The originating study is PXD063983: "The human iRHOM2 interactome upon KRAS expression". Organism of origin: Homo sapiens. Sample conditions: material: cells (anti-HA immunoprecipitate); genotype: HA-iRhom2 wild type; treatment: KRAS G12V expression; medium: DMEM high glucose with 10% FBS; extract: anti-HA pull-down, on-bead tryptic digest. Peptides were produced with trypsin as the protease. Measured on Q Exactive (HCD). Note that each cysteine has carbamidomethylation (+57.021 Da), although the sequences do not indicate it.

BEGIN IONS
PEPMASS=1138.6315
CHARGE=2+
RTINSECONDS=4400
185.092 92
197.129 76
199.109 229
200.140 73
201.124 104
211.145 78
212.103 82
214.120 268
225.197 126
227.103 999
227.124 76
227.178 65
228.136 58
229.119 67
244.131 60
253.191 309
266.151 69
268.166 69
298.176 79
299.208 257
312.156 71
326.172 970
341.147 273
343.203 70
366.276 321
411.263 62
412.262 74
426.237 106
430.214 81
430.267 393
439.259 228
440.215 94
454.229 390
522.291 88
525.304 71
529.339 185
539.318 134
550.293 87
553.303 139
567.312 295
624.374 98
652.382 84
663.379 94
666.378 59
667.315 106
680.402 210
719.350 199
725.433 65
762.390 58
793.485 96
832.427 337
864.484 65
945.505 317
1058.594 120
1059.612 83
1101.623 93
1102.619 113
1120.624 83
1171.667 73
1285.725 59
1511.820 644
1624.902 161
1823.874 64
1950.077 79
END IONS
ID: VGGIPEVLPENLIILCEPSVK
Confidence: 0.99
Not ruled out: none
Elemental formula: C103H174N24O31S; Error: -0.6 ppm; Share of listed intensity explained: 47%; Protein: Phosphatidylinositol N-acetylglucosaminyltransferase subunit A (PIGA, P37287); Species: Homo sapiens; Measured neutral mass: 2275.248 Da
Explained peaks: 214.120 is b3, 228.136 is GGI internal, 268.166 is GIP internal, 326.172 is PEV internal, 341.147 is PEN internal, 430.267 is y4, 439.259 is IPEV internal, 454.229 is LPEN internal, 525.304 is a6, 553.303 is b6, 567.312 is PENLI internal, 680.402 is PENLII internal, 832.427 is y7, 945.505 is y8, 1058.594 is y9, 1285.725 is y11, 1511.820 is y13, 1624.902 is y14, 1950.077 is y17